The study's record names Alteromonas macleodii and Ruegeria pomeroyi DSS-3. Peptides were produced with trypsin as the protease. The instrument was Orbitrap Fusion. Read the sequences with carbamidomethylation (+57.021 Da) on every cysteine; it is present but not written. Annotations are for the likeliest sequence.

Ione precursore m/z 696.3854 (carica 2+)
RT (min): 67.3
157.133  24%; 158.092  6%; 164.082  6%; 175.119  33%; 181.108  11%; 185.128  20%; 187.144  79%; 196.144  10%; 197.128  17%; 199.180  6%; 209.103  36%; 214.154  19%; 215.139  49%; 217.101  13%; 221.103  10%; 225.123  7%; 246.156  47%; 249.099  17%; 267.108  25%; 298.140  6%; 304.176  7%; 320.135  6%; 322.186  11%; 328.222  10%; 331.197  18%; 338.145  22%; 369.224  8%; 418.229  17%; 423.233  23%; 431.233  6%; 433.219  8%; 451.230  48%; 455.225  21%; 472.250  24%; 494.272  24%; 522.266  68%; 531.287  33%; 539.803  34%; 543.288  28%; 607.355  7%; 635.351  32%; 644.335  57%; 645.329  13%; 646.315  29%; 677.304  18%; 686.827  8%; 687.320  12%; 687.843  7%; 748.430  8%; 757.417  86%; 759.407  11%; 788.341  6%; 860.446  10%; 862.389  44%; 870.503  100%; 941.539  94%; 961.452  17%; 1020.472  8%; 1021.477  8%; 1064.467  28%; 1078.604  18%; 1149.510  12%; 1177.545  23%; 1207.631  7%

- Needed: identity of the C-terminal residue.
  R, that is, arginine.

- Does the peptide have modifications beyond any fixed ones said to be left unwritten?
  Modifications to report: none.

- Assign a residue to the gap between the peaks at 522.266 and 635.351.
  A residue mass of 113.084, that of leucine or isoleucine (L/I), matches the observed gap of 113.085.

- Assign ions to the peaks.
  175.119 -> y1 +R; 246.156 -> y2 +A; 472.250 -> y4 +PE; 543.288 -> y5 +A; 644.335 -> y6 +T; 757.417 -> y7 +L; 870.503 -> y8 +I; 941.539 -> y9 +A; 1078.604 -> y10 +H; 539.803 -> y10++; 1207.631 -> y11 +E; 185.128 -> b2 +AL; 451.230 -> b4 +EH; 522.266 -> b5 +A; 635.351 -> b6 +I; 748.430 -> b7 +L; 158.092 -> y1-NH3; 455.225 -> y4-NH3; 531.287 -> y10-NH3++; 433.219 -> b4-H2O; 157.133 -> a2; 423.233 -> a4; 494.272 -> a5; 607.355 -> a6; 181.108 -> int(HA-CO); 187.144 -> int(LT-CO); 197.128 -> int(LT-H2O); 209.103 -> int(HA); 215.139 -> int(LT); 249.099 -> int(EH-H2O); 267.108 -> int(EH); 298.140 -> int(APE); 320.135 -> int(EHA-H2O); 322.186 -> int(HAI); 328.222 -> int(ILT); 338.145 -> int(EHA)

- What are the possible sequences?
  ALEHAILTAPEAR - 0.99